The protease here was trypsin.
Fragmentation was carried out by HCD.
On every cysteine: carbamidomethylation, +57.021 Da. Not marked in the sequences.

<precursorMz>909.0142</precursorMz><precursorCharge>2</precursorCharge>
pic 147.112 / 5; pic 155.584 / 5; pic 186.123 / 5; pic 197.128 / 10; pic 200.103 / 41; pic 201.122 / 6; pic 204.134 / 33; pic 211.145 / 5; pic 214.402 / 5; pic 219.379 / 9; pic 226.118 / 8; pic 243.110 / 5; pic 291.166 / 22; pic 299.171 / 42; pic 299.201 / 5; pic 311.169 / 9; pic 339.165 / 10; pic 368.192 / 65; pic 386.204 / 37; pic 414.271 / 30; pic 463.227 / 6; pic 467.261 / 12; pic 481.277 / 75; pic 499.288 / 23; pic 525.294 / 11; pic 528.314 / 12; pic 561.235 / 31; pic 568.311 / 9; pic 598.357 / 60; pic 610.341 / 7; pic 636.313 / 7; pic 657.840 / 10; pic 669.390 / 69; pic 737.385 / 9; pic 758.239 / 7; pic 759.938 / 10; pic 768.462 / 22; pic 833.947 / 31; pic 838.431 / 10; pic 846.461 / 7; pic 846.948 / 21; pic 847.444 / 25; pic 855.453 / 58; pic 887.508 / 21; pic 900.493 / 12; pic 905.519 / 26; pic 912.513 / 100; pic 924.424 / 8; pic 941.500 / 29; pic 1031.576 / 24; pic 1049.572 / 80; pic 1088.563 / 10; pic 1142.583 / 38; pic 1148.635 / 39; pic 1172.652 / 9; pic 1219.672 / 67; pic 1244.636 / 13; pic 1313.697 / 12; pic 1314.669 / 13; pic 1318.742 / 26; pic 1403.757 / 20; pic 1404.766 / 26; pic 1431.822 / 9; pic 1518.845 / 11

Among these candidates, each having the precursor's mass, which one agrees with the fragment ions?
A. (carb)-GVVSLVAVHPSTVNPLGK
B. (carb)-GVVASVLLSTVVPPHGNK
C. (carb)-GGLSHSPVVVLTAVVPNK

Answer: A
Count of matched b and y ions: 23 for A, 7 for B and 1 for C.

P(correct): 0.99
Labelled peaks: 912.513 (y(9)), 1049.572 (y(10)), 481.277 (b(5)-H2O), 669.390 (b(7)), 1219.672 (y(12)), 368.192 (b(4)-H2O), 598.357 (b(6)), 299.171 (b(3)), 200.103 (b(2)), 1148.635 (y(11)), 386.204 (b(4)), 204.134 (y(2)), 414.271 (y(4)), 905.519 (b(9)), 1318.742 (y(13)), 1404.766 (b(14) M+1), 1031.576 (y(10)-H2O), 499.288 (b(5)), 768.462 (b(8)), 887.508 (b(9)-H2O), 1403.757 (b(14)), 528.314 (y(5)), 900.493 (precursor-NH3(2+)), 1518.845 (y(15)), 525.294 (y(10)(2+)), 759.938 (y(15)(2+)), 1172.652 (b(12)-H2O), 311.169 (int. VNP), 1431.822 (y(14)), 610.341 (y(12)(2+)), 201.122 (int. SL), 147.112 (y(1)), 186.123 (y(2)-H2O), 211.145 (int. PL)